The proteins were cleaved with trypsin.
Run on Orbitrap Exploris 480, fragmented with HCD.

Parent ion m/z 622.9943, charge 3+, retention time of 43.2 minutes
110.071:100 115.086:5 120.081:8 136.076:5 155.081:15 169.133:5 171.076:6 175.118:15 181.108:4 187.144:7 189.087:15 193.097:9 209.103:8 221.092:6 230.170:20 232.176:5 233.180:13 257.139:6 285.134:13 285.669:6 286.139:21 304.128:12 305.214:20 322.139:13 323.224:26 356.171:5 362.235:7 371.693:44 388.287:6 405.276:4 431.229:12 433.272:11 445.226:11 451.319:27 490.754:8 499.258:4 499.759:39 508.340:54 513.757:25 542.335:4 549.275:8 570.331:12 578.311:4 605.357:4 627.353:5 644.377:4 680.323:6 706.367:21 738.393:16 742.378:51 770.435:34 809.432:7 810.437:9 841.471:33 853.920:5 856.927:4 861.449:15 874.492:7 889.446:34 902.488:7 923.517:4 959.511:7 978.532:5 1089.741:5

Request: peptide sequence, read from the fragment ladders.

The precursor is at m/z 622.9943, its charge is 3+, and its neutral mass is 1865.961 Da.

y ladder, read from the C-terminal end, beginning with water plus a proton (19.018):
y1 451.319: +432.301 = K(+304.21)
y2 508.340: +57.021 = G
y4 770.435: +262.095 = a gap that could be D + F, or M + M
y5 841.471: +71.036 = A
y6 978.532: +137.061 = H
Step from the final y ion to the whole peptide (MH+): 888.44 = an unread stretch

b ladder as read from the N-terminus, with a proton (1.007) as the base:
b1 362.235: +361.228 = G with the terminal +304.21
b2 433.272: +71.037 = A
b3 570.331: +137.059 = H
b4 627.353: +57.022 = G
b5 742.378: +115.025 = D
b6 889.446: +147.068 = F

So far the sequence reads [TMTpro]-GAHGDFHA[gap 262.095]GK[TMTpro], with masses in place of the unread parts.

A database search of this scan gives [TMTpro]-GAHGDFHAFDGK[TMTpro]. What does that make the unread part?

Gap 262.095 -> FD (262.095)
Calculated mass 1865.967 Da; observed 1865.961 Da.

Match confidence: 99%
Matched peaks: 451.319: y1; 508.340: y2; 770.435: y4; 841.471: y5; 978.532: y6; 362.235: b1; 433.272: b2; 570.331: b3; 285.669: b3++; 627.353: b4; 742.378: b5; 371.693: b5++; 889.446: b6; 445.226: b6++; 513.757: b7++; 549.275: b8++; 680.323: b10++; 605.357: y3-H2O; 405.276: a2; 542.335: a3; 861.449: a6; 181.108: int. AH-CO; 209.103: int. AH; 257.139: int. FH-CO; 285.134: int. FH; 356.171: int. FHA; 110.071: imm H; 120.081: imm F; 305.214: tag ion